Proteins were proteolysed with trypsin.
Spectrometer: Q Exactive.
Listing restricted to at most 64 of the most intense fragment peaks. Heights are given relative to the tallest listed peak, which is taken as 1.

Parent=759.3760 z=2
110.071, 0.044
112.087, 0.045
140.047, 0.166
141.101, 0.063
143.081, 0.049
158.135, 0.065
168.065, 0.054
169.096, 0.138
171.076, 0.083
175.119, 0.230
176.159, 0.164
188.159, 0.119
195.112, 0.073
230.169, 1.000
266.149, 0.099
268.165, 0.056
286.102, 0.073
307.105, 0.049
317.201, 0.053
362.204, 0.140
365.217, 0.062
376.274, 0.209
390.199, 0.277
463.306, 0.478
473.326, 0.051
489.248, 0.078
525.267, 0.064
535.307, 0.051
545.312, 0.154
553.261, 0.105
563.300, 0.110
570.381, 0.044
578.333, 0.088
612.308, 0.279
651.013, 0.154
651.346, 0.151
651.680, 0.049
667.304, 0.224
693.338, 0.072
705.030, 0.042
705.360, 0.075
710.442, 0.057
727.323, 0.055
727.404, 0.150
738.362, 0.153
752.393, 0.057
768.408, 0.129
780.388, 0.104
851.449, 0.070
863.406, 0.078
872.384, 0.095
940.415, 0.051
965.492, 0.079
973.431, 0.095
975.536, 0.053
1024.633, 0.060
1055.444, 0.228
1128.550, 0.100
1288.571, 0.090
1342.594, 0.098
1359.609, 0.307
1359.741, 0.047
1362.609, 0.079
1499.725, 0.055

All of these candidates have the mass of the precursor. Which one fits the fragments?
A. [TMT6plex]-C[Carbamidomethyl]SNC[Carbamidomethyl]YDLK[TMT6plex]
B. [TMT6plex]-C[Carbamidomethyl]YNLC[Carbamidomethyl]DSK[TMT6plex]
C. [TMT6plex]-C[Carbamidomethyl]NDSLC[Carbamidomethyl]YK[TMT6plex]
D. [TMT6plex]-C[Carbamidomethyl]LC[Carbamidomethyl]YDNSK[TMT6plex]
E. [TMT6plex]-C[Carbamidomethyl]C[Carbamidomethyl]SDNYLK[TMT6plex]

[TMT6plex]-C[Carbamidomethyl]YNLC[Carbamidomethyl]DSK[TMT6plex], candidate B. Tally of matched b and y ions: 3 for A, 13 for B, 3 for C, 5 for D and 3 for E.

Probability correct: 99%
Explained peaks:
- 376.274: y1
- 463.306: y2
- 578.333: y3
- 738.362: y4
- 851.449: y5
- 965.492: y6
- 1128.550: y7
- 390.199: b1
- 553.261: b2
- 667.304: b3
- 780.388: b4
- 940.415: b5
- 1055.444: b6
- 362.204: a1
- 525.267: a2
- 752.393: a4
- 230.169: tag ion